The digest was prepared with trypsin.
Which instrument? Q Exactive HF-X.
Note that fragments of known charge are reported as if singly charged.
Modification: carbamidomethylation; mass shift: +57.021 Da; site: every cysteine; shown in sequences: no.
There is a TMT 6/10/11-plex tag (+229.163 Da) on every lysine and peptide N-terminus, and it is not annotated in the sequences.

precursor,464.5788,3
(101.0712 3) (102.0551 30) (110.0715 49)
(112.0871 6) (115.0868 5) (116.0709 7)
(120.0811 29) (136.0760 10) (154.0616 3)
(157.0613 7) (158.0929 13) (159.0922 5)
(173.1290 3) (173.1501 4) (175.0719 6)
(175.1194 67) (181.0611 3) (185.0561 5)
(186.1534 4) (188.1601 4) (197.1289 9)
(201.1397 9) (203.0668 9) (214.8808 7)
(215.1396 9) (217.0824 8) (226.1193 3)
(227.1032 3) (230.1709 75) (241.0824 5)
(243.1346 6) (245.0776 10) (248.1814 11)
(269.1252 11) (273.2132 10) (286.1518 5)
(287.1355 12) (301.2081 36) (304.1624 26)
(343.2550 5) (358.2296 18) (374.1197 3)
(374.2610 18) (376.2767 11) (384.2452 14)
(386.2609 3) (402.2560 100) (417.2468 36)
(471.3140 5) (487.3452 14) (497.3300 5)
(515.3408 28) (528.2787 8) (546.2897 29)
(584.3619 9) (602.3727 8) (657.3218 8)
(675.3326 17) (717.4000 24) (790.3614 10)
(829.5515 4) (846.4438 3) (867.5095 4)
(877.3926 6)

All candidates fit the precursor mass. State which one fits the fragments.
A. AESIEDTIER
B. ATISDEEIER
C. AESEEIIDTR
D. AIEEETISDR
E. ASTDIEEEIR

B fits best. Series b and y, matched ions: 4 for A, 13 for B, 2 for C, 2 for D and 7 for E.

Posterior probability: 99%
Ion assignments: 175.12 is y1 +R; 304.16 is y2 +E; 417.25 is y3 +I; 546.29 is y4 +E; 675.33 is y5 +E; 790.36 is y6 +D; 877.39 is y7 +S; 301.21 is b1 +A; 402.26 is b2 +T; 515.34 is b3 +I; 602.37 is b4 +S; 717.40 is b5 +D; 846.44 is b6 +E; 158.09 is y1-NH3; 286.15 is y2-H2O; 287.14 is y2-NH3; 528.28 is y4-H2O; 657.32 is y5-H2O; 384.25 is b2-H2O; 497.33 is b3-H2O; 584.36 is b4-H2O; 273.21 is a1; 374.26 is a2; 487.35 is a3; 175.07 is int SD-CO; 185.06 is int SD-H2O; 197.13 is int TI-H2O; 203.07 is int SD; 215.14 is int TI; 217.08 is int DE-CO; 243.13 is int EI; 245.08 is int DE; 374.12 is int DEE; 102.06 is immonium E; 112.09 is immonium R-NH3; 230.17 is tag ion